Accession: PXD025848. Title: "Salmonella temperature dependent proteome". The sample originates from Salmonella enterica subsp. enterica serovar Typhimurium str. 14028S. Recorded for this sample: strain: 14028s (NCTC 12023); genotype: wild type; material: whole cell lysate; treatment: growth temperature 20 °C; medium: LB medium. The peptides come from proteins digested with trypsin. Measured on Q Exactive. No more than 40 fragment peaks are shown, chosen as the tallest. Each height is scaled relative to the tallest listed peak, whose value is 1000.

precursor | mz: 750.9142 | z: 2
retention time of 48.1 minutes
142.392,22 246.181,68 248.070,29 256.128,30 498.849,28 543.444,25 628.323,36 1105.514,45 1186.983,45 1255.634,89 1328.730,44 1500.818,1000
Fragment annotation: 246.181 (y2+ +VK) | 248.070 (b2+ +SC[Carbamidomethyl]) | 1255.634 (b11+) | 628.323 (b11++) | 1500.818 (precursor+)
Candidate: SC[Carbamidomethyl]VEVARLPKDVK
Conf.: uncertain, 60%
Precursor neutral mass: 1499.814 Da